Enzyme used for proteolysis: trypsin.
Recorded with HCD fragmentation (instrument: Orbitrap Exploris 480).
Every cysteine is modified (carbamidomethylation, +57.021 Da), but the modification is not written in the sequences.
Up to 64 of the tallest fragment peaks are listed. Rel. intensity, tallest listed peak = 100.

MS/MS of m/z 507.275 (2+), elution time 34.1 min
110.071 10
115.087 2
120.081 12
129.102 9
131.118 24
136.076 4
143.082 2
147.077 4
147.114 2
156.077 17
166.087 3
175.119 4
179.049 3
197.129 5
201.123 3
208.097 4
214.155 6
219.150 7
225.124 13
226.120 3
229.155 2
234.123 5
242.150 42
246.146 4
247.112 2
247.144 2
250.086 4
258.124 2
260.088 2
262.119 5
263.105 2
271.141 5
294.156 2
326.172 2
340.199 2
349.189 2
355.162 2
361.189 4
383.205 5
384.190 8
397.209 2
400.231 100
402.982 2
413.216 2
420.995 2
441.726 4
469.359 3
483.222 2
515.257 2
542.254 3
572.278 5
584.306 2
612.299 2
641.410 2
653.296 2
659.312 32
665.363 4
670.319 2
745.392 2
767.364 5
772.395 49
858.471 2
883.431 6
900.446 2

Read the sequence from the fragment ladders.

The neutral mass calculated from the precursor m/z 507.275 and charge 2+ is 1012.535 Da.

y ladder, read from the C-terminal end, beginning with water plus a proton (19.018):
y1 175.119: +156.101 = R
y ion 400.231: +225.112 = possibly P + Q
y ion 515.257: +115.026 = D
y ion 572.278: +57.021 = G
y ion 659.312: +87.034 = S
y ion 772.395: +113.083 = L/I
y ion 900.446: +128.051 = Q
From the final y ion to the whole peptide (MH+): 113.10 = L/I

Putting the steps together: LQLSGD[225.112 Da]R. This is not a full sequence. Leu and Ile weigh the same, so both are written L.

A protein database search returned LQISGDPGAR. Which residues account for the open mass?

225.112 Da is PGA, whose residues add up to 225.111.
Calculated mass 1012.530 Da; observed 1012.535 Da.

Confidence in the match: 0.99
Fragment ions:
* 175.119 = y1
* 400.231 = y4
* 515.257 = y5
* 572.278 = y6
* 659.312 = y7
* 772.395 = y8
* 900.446 = y9
* 242.150 = b2
* 383.205 = y4-NH3
* 883.431 = y9-NH3
* 441.726 = y9-H2O 2+
* 225.124 = b2-NH3
* 214.155 = a2
* 201.123 = internal IS
* 226.120 = internal PGA
* 260.088 = internal SGD